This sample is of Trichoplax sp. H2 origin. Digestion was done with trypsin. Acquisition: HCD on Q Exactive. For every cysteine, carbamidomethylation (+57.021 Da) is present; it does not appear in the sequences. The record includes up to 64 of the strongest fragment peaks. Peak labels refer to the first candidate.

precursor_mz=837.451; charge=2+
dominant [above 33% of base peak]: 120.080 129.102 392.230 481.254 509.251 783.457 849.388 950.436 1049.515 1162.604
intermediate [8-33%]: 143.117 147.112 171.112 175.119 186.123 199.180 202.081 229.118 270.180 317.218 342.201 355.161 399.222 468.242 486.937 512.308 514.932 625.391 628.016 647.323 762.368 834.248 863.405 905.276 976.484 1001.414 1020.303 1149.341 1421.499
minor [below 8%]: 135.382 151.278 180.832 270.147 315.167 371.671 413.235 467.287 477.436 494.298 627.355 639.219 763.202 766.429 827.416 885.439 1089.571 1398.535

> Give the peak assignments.
y1 at 147.11, y3 at 317.22, y7 at 762.37, y8 at 849.39, y9 at 950.44, y10 at 1049.52, y11 at 1162.60, b2 at 171.11, b3 at 270.18, b4 at 399.22, b5 at 512.31, b6 at 625.39, y1-H2O at 129.10, b5-H2O at 494.30, a2 at 143.12, IVE internal at 342.20

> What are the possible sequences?
GIVELLVTSDNSEGIK
ID confidence: 0.99